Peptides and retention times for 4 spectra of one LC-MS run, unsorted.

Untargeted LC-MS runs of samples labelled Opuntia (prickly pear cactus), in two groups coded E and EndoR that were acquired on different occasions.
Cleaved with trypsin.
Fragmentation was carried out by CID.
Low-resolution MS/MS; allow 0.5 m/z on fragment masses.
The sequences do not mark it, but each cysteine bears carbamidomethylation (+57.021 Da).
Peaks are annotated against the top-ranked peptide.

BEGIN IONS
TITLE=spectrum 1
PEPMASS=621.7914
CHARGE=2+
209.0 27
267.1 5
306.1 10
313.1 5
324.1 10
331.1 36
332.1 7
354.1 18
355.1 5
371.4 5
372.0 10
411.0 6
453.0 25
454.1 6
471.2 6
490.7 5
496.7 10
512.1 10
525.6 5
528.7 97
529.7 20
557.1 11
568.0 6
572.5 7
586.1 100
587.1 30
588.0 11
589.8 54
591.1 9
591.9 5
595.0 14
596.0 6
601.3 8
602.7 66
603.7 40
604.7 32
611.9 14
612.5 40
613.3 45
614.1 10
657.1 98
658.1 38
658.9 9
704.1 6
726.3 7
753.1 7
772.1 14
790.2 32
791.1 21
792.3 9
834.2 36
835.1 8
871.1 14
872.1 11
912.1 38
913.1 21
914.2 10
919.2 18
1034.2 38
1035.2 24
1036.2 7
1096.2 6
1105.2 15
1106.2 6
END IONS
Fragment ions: 586.1 is b5, 657.1 is y6, 612.5 is p-H2O^2+, 912.1 is b8, 658.1 is y6 isotope, 1034.2 is y9, 331.1 is y3, 587.1 is b5 isotope, 209.0 is b2, 453.0 is b4-H2O, 1035.2 is y9 isotope, 913.1 is b8 isotope, 354.1 is b3-H2O, 1105.2 is y10, 871.1 is y8, 772.1 is y7, 372.0 is b3, 1096.2 is b10, 471.2 is b4, 568.0 is b5-H2O, 454.1 is b4-H2O isotope, 1106.2 is y10 isotope, 313.1 is y3-H2O, 355.1 is b3-H2O isotope
Proposed peptide: HAYVDPNDPSK 99%
RT: 20.0 min

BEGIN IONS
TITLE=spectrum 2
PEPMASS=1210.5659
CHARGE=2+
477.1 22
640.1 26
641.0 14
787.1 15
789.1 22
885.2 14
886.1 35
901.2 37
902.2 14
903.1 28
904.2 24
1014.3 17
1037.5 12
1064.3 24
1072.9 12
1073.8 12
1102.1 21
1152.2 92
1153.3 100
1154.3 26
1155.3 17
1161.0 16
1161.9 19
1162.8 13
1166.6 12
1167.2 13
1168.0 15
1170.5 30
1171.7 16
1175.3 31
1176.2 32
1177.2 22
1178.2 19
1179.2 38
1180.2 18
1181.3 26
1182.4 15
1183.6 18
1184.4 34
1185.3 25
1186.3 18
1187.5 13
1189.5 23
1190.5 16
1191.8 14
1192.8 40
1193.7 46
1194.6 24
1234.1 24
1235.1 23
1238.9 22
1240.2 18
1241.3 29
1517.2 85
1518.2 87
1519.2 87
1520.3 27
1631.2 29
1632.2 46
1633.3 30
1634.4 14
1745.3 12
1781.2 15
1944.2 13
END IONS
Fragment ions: 901.2 is y7, 886.1 is b8-NH3, 903.1 is b8, 640.1 is y5, 789.1 is b7, 477.1 is y4, 1014.3 is y8, 787.1 is y6, 885.2 is b8-H2O, 902.2 is y7 isotope, 641.0 is y5 isotope, 1037.5 is y17^2+
Proposed peptide: SMQLTDLNPQDYLNFYCLGK 99%
RT: 86.9 min

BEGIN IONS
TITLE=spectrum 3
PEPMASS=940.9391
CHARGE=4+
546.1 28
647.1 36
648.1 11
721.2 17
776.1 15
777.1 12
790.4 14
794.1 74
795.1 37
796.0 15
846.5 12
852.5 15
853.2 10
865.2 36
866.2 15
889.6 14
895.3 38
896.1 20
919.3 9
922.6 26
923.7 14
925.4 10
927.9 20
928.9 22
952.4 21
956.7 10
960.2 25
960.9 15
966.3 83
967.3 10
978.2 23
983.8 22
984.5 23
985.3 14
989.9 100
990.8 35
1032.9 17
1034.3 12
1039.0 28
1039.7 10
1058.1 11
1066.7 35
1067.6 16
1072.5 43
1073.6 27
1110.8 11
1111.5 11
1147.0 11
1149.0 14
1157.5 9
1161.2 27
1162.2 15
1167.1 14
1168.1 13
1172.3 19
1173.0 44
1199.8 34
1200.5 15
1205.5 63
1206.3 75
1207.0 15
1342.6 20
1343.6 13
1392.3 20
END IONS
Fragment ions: 989.9 is b26^3+, 966.3 is b25^3+ or b17-H2O^2+, 1206.3 is y11, 794.1 is y7, 1205.5 is b32^3+, 1072.5 is b28^3+, 895.3 is b23^3+, 795.1 is y7 isotope, 647.1 is y6, 865.2 is y8, 546.1 is y5, 978.2 is y9, 1342.6 is b23^2+, 1032.9 is b18^2+, 866.2 is y8 isotope, 1149.0 is y20^2+, 648.1 is y6 isotope, 1147.0 is b20^2+
Proposed peptide: LCHMTLSHDNTGPDPSWDVEYVEVIAFTDNAVK 99%
RT: 79.6 min

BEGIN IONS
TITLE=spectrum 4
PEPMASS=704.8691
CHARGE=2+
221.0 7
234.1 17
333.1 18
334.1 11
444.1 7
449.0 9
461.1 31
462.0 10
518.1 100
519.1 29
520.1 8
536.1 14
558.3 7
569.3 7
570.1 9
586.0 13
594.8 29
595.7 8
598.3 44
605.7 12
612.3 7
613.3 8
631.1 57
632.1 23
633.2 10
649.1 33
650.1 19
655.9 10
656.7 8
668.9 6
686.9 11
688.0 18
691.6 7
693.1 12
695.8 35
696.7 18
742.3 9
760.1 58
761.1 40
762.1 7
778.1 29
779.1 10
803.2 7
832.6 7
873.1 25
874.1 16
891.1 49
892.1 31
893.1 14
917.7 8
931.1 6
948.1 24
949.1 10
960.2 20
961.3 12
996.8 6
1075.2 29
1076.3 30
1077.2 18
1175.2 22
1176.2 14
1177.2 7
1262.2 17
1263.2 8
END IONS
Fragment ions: 518.1 is y5, 760.1 is y7, 631.1 is y6, 891.1 is b8, 695.8 is p-H2O^2+, 649.1 is b6, 461.1 is y4, 892.1 is b8 isotope, 1076.3 is b10, 594.8 is y11^2+, 519.1 is y5 isotope, 778.1 is b7, 1075.2 is y10, 873.1 is y8 or b8-H2O, 948.1 is b9, 632.1 is y6 isotope, 1175.2 is b11, 960.2 is y9, 1077.2 is b10 isotope, 333.1 is y3, 1176.2 is b11 isotope, 536.1 is b5, 961.3 is y9 isotope, 949.1 is b9 isotope, 779.1 is b7 isotope, 462.0 is y4 isotope, 449.0 is b4, 444.1 is y4-NH3, 221.0 is b2
Proposed peptide: GYLDSLEIGQVSK 99%
RT: 58.2 min